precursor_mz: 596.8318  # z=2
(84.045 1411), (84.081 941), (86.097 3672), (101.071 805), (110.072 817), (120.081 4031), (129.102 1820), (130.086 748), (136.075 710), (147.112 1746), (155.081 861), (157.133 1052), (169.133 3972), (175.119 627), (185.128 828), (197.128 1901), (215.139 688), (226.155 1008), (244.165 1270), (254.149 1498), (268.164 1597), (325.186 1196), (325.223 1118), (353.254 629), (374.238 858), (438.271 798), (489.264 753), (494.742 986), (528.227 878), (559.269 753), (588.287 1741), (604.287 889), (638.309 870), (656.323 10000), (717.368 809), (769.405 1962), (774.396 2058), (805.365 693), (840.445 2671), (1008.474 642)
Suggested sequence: VGPVALPPDAEK (prob. 99%)
Modified residues: none
Formula: C54H89N13O17
Error: -0.7 ppm
Share of listed intensity explained: 65%
Bond coverage: 6 of 11
From protein: Domain K-type RNA binding proteins family protein (TGGT1_235930, A0A125YQ53)
Residues: 179-190
Protein's organism: Toxoplasma gondii
Peak labels:
84.045	E-H2O immonium
84.081	K-NH3 immonium
86.097	L/I immonium
129.102	a2
130.086	y1-NH3
147.112	y1
155.081	int GP
157.133	int AL-CO
169.133	int PV-CO
185.128	int AL
197.128	int PV
226.155	a3
254.149	b3
268.164	int PVA
325.186	int GPVA
559.269	y5
638.309	y6-H2O
656.323	y6
769.405	y7
840.445	y8

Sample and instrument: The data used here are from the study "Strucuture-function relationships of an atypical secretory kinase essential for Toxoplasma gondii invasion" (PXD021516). Species of origin: Toxoplasma gondii GT1. Proteins were cut into peptides with trypsin. Analysis was carried out on Q Exactive Plus.